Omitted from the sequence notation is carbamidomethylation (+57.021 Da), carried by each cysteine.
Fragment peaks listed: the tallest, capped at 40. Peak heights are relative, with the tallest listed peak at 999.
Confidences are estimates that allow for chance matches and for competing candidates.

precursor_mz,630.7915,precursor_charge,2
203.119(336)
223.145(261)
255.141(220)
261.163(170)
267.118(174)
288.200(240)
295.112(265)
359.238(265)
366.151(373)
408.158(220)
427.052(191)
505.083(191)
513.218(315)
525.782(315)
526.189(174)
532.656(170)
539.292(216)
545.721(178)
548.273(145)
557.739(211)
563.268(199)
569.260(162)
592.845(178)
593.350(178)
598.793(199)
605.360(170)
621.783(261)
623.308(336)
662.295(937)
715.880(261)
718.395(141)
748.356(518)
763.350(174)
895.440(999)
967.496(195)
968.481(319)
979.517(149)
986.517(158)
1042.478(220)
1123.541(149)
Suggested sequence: M(ox)FAFMEEAIR, confident
Mods: oxidation on M1
Monoisotopic mass: 1259.5679 Da
Backbone bonds with an ion: 5 of 9
Protein match: DUF1476 domain-containing protein (BruAb1_0856, Q57DR2)
Precursor neutral mass: 1259.568 Da
Fragment annotation: 267.118 -> a2 | 288.200 -> y2 | 295.112 -> b2 | 359.238 -> y3 | 366.151 -> b3 | 408.158 -> int. FME | 513.218 -> b4 | 548.273 -> y9-H2O++ | 598.793 -> precursor-CH4SO++ | 621.783 -> precursor-H2O++ | 748.356 -> y6 | 895.440 -> y7

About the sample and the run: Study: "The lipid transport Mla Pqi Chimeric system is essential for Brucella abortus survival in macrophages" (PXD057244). The material is from Brucella abortus. The enzyme used for digestion was trypsin. The instrument in this experiment was timsTOF Pro.